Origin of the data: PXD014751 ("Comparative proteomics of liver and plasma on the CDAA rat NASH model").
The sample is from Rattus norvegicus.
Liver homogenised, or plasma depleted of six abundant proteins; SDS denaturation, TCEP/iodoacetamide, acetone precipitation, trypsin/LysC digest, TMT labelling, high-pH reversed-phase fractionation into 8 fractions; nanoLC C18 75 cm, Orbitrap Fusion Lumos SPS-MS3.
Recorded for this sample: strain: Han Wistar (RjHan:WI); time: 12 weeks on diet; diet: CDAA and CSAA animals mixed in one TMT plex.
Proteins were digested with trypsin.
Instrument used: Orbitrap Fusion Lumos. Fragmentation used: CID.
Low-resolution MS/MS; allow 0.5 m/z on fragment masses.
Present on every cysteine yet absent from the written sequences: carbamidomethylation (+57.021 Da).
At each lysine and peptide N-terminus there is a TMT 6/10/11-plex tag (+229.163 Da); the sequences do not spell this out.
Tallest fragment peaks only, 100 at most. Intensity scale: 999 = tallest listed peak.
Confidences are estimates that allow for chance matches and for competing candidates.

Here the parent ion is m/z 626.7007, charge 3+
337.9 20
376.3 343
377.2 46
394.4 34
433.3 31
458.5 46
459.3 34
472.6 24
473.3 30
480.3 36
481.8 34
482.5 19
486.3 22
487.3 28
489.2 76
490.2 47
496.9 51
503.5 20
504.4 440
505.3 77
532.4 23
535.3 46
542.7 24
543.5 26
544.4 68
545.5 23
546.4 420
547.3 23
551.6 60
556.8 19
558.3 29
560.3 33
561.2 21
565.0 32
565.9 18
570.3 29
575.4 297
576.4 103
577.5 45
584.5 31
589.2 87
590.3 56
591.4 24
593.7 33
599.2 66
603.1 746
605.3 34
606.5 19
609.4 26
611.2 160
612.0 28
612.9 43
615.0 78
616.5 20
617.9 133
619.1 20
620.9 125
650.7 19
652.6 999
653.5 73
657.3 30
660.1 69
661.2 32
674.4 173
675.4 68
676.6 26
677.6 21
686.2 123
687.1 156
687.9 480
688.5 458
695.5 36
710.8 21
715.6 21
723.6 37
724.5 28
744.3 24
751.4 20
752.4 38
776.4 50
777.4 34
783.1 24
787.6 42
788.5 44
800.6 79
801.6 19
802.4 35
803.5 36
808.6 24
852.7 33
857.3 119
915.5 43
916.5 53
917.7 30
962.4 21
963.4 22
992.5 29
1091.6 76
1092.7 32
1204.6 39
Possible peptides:
#1 SCLPTFGVIVAQK (99%)
PTMs: only the fixed ones
Elemental formula: C80[13C]8H146N18[15N]2O22S
Calculated mass: 1877.0850 Da
Precursor error: -2.5 ppm
Share of listed intensity explained: 50%
Bonds covered: 7 of 12
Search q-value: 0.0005
Protein: Peroxisomal multifunctional enzyme type 2 (Hsd17b4, P97852)
Protein positions: 371-383
Stretches of unproven order: S1-T5, F6-G7
Peak identities: 376.3 (y1) | 377.2 (y1 isotope) | 504.4 (y2) | 505.3 (y2 isotope) | 575.4 (y3) | 576.4 (y3 isotope) | 603.1 (b9++) | 620.9 (parent-H2O+++) | 652.6 (b10++) | 674.4 (y4) | 675.4 (y4 isotope) | 687.9 (b11++) | 787.6 (y5) | 788.5 (b5) | 992.5 (b7) | 1091.6 (b8) | 1092.7 (b8 isotope) | 1204.6 (b9)